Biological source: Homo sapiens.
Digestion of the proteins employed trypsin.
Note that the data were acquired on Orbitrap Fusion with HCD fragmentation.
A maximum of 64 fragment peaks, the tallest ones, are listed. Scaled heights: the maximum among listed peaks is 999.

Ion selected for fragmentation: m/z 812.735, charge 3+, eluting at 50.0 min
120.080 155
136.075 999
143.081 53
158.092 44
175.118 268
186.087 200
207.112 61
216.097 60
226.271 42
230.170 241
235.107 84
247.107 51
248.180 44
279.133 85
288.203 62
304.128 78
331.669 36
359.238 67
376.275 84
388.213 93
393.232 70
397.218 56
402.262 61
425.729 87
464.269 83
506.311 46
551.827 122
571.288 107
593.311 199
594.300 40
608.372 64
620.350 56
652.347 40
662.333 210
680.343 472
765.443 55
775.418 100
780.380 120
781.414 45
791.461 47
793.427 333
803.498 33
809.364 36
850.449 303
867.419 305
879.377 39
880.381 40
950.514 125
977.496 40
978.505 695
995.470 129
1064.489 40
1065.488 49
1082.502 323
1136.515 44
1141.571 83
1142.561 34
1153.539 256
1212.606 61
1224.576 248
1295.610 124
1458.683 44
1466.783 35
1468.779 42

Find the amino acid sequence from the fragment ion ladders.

Precursor m/z 812.735, charge 3+, neutral mass 2435.183 Da.

y ladder from the C-terminus, baseline water + proton = 19.018:
y1 175.118: +156.100 = R
y2 288.203: +113.085 = L/I
y3 359.238: +71.035 = A
y4 506.311: +147.073 = F
y5 620.350: +114.039 = N
y6 780.380: +160.030 = C(+57.02)
y7 867.419: +87.039 = S
y8 995.470: +128.051 = Q
y9 1082.502: +87.032 = S
y10 1153.539: +71.037 = A
y11 1224.576: +71.037 = A
y12 1295.610: +71.034 = A
y13 1458.683: +163.073 = Y
Subtract the last y ion from the whole peptide (MH+): 977.51 = a stretch of undetermined residues

With a proton (1.007) as the starting point, the b ladder from the N-terminus reads:
b1 393.232: +392.225 = Y with the terminal +229.16
b2 464.269: +71.037 = A
b3 593.311: +129.042 = E
b4 680.343: +87.032 = S
b5 793.427: +113.084 = L/I
b6 850.449: +57.022 = G
b7 978.505: +128.056 = Q
b8 1141.571: +163.066 = Y
b9 1212.606: +71.035 = A

The matched peptide reads [TMT6plex]-YAESLGQYAAASQSC[Carbamidomethyl]NFALR and has a calculated mass of 2435.174 Da. Caveat: nothing in these steps tells L from I.

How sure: confident, 99%
Peak identities:
120.080  imm. F
136.075  imm. Y
143.081  AA internal
158.092  y1-NH3+
175.118  y1+
186.087  GQ internal
207.112  YA-CO internal
216.097  SQ internal
230.170  whole tag
235.107  YA internal
288.203  y2+
359.238  y3+
393.232  b1+
464.269  b2+
506.311  y4+
593.311  b3+
620.350  y5+
652.347  a4+
662.333  b4-H2O+
680.343  b4+
775.418  b5-H2O+
780.380  y6+
793.427  b5+
850.449  b6+
867.419  y7+
950.514  a7+
978.505  b7+
995.470  y8+
1064.489  y9-H2O+
1065.488  y9-H2O+ 13C
1082.502  y9+
1136.515  y10-NH3+
1141.571  b8+
1153.539  y10+
1212.606  b9+
1224.576  y11+
1295.610  y12+
1458.683  y13+